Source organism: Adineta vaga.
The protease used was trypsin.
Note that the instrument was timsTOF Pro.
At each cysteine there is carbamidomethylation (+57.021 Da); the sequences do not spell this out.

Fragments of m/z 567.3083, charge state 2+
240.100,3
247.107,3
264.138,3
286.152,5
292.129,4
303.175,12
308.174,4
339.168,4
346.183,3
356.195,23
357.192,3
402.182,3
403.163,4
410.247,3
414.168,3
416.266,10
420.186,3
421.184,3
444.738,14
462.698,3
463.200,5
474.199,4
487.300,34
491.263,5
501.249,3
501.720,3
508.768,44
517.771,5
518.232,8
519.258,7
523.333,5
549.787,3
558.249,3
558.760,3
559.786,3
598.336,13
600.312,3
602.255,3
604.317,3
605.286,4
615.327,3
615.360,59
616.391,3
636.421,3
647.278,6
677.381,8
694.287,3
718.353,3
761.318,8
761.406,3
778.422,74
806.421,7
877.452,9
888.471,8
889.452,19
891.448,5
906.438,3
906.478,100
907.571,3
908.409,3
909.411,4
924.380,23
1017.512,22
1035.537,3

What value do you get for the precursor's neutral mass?
First m/z − 1.00728, then × 2: 1132.602 Da.

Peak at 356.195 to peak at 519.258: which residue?
That is a gap of 163.063, so it matches tyrosine (Y) (residue mass 163.063).

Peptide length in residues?
9 residues long.

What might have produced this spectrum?
VQQYQALQR
Certainty: high

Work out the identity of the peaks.
286.15 (y2-NH3), 292.13 (internal-QY), 303.18 (y2), 339.17 (b3-NH3), 356.20 (b3), 416.27 (y3), 420.19 (internal-QQY), 487.30 (y4), 491.26 (a4), 501.25 (b4-H2O), 517.77 (y8 2+), 519.26 (b4), 598.34 (y5-NH3), 615.36 (y5), 718.35 (b6), 761.41 (y6-NH3), 778.42 (y6), 889.45 (y7-NH3), 906.48 (y7), 1017.51 (y8-NH3)

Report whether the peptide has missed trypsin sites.
None.